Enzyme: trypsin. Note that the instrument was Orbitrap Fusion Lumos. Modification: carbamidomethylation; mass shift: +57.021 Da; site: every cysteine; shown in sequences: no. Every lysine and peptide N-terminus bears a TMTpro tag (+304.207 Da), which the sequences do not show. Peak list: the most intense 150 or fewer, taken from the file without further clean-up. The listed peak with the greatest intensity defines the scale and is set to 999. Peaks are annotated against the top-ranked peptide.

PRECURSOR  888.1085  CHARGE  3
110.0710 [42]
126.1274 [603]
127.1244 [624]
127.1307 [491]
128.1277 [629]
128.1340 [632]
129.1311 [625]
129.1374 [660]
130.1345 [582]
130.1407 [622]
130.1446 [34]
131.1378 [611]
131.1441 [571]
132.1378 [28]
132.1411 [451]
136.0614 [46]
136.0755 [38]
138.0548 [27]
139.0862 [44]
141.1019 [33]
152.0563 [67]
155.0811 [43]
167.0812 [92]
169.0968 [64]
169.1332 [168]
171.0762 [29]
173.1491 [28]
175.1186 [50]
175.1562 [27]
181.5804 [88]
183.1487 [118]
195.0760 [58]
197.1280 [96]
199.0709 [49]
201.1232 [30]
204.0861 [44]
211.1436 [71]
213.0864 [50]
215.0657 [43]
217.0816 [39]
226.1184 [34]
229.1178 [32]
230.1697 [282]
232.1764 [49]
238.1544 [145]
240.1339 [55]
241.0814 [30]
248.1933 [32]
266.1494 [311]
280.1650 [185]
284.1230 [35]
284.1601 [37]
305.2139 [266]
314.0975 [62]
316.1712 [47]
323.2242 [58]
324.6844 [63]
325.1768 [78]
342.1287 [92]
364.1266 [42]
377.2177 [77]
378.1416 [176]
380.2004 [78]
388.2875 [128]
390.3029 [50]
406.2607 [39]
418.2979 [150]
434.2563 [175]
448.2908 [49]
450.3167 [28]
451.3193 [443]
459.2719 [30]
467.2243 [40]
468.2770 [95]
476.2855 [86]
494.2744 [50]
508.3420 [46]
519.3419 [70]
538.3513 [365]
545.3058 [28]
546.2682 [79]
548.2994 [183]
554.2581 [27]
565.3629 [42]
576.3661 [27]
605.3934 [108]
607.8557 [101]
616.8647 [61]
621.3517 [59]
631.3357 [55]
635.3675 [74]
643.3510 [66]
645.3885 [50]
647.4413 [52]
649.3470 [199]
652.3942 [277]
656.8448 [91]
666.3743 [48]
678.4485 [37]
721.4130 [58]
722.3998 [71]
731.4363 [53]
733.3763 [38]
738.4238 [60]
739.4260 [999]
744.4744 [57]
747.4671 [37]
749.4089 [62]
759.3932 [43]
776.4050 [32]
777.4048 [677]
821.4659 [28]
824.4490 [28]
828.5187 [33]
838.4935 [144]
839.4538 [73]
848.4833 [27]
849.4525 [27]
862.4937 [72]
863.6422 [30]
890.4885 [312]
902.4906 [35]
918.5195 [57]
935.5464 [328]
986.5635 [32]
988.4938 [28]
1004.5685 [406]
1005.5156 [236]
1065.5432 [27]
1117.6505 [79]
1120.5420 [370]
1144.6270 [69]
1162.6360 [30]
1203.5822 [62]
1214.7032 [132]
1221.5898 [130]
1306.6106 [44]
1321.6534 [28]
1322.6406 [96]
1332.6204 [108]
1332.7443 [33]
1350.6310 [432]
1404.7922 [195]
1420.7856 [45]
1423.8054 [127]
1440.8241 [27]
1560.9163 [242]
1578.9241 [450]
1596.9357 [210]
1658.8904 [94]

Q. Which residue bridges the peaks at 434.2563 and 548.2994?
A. For a gap of 114.0431, the match is asparagine (N), with residue mass 114.0429.

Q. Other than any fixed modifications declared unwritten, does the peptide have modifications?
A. Yes. To report: phosphorylation on S12.

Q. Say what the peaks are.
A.
* 451.3193 = y1
* 538.3513 = y2
* 652.3942 = y3
* 739.4260 = y4
* 838.4935 = y5
* 935.5464 = y6
* 468.2770 = y6^2
* 656.8448 = y9^2
* 434.2563 = b1
* 548.2994 = b2
* 649.3470 = b3
* 777.4048 = b4
* 890.4885 = b5
* 1005.5156 = b6
* 1120.5420 = b7
* 1221.5898 = b8
* 1350.6310 = b9
* 635.3675 = y3-NH3
* 721.4130 = y4-H2O
* 722.3998 = y4-NH3
* 821.4659 = y5-NH3
* 918.5195 = y6-NH3
* 459.2719 = y6-H2O^2
* 1004.5685 = y7-H3PO4
* 1117.6505 = y8-H3PO4
* 1214.7032 = y9-H3PO4
* 607.8557 = y9-H3PO4^2
* 631.3357 = b3-H2O
* 759.3932 = b4-H2O
* 988.4938 = b6-NH3
* 1203.5822 = b8-H2O
* 1332.6204 = b9-H2O
* 406.2607 = a1
* 621.3517 = a3
* 749.4089 = a4
* 862.4937 = a5
* 1322.6406 = a9
* 169.1332 = int(PV-CO)
* 183.1487 = int(PL-CO)
* 197.1280 = int(PV)
* 199.0709 = int(DT-H2O)
* 201.1232 = int(ID-CO)
* 211.1436 = int(PL)
* 217.0816 = int(DT)
* 229.1178 = int(ID)
* 266.1494 = int(PVS-H2O)
* 284.1601 = int(PVS)
* 364.1266 = int(S[Phospho]PV)
* 378.1416 = int(PLS[Phospho])
* 305.2139 = cleaved tag
* 126.1274 = reporter ion
* 127.1244 = reporter ion
* 127.1307 = reporter ion
* 128.1277 = reporter ion
* 128.1340 = reporter ion
* 129.1311 = reporter ion
* 129.1374 = reporter ion
* 130.1345 = reporter ion
* 130.1407 = reporter ion
* 130.1446 = reporter ion
* 131.1378 = reporter ion
* 131.1441 = reporter ion
* 132.1378 = reporter ion
* 132.1411 = reporter ion

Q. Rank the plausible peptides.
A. ENTQIDDTEPLS[Phospho]PVSNSK, probability 99%